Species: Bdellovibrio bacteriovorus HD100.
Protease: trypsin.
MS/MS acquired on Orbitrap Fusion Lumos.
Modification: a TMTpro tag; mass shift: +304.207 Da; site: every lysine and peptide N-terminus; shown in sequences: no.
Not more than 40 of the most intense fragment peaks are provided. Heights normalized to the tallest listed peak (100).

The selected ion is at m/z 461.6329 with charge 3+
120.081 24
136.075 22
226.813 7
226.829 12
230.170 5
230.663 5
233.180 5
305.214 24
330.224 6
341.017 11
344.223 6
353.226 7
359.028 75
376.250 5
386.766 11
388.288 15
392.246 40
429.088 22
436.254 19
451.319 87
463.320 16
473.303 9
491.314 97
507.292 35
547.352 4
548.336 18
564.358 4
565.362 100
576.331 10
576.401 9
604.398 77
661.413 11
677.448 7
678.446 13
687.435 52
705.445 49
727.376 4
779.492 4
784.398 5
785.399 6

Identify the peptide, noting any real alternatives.
SVLTINK (secure)

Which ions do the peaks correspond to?
565.362 [y(2)], 491.314 [b(2)], 451.319 [y(1)], 604.398 [b(3)], 687.435 [b(4)-H2O], 705.445 [b(4)], 392.246 [b(1)], 305.214 [intact tag], 548.336 [y(2)-NH3], 463.320 [a(2)], 678.446 [y(3)], 473.303 [b(2)-H2O], 576.401 [a(3)], 677.448 [a(4)], 779.492 [y(4)], 547.352 [y(2)-H2O]

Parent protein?
Flagellar P-ring protein (flgI, Q6MQD7), residues 194 to 200.

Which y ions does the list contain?
y1, y2, y3 and y4.

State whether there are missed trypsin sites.
Zero.

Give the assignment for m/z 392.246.
m/z 392.246 is due to b(1), that is, the first residue (S), charge 1+.